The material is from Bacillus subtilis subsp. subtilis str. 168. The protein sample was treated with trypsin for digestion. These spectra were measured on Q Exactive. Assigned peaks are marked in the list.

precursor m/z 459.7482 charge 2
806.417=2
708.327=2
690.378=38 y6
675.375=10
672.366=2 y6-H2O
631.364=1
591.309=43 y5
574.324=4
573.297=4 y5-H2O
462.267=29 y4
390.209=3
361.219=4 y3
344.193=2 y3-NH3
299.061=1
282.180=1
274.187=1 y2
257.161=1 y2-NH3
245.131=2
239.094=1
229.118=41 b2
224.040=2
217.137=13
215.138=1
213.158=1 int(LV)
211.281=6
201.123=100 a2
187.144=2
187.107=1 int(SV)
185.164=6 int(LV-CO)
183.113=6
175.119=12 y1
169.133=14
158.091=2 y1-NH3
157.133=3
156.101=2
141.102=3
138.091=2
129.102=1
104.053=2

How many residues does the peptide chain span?
Number of residues: 8.

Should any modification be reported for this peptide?
No modifications to list.

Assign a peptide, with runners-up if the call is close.
1) DLVETSVR (confidence 99%)

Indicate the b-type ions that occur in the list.
b2.